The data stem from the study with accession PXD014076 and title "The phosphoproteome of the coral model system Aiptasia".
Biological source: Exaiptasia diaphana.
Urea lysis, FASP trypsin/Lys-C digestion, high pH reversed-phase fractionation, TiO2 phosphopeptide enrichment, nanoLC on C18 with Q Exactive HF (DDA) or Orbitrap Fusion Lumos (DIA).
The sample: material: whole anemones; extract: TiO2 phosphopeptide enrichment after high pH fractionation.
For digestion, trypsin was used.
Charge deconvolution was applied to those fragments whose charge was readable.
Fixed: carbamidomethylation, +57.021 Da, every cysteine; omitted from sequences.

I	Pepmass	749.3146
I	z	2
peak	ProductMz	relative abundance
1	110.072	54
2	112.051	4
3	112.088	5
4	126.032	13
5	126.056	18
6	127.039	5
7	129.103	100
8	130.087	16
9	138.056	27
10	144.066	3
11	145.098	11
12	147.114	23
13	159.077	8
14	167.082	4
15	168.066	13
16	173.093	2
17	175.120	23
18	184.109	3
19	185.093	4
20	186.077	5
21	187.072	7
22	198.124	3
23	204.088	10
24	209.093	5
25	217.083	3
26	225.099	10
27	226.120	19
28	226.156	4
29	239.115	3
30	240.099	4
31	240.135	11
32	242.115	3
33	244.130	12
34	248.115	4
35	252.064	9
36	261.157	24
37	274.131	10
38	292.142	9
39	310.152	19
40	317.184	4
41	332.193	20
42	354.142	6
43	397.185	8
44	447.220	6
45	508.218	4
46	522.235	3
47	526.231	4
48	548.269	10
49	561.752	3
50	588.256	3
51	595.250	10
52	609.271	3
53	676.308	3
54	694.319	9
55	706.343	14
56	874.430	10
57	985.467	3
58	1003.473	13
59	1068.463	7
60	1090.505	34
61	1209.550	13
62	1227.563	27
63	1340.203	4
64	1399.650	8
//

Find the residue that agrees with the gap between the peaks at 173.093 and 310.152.
The step is 137.059; histidine (H) has residue mass 137.059 and matches it.

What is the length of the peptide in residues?
Its length is 14 residues.

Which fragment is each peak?
110.07 (imm. H) | 129.10 (y1-H2O) | 130.09 (y1-NH3) | 145.10 (a2) | 147.11 (y1) | 159.08 (internal-SA) | 173.09 (b2) | 187.07 (internal-DA) | 217.08 (internal-SE) | 225.10 (internal-HS) | 239.12 (internal-TH) | 244.13 (y2-NH3) | 261.16 (y2) | 292.14 (b3-H2O) | 310.15 (b3) | 332.19 (y3) | 354.14 (internal-HSE) | 397.19 (b4) | 447.22 (y4) | 508.22 (b5-H2O) | 526.23 (b5) | 548.27 (y5) | 595.25 (b6-H3PO4) | 694.32 (b7-H3PO4) | 706.34 (y7) | 874.43 (y9-H3PO4) | 1003.47 (y10-H3PO4) | 1068.46 (b11-H3PO4) | 1090.51 (y11-H3PO4) | 1227.56 (y12-H3PO4)

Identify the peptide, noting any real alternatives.
ATHSES[Phospho]VSATDANK (prob. 98%)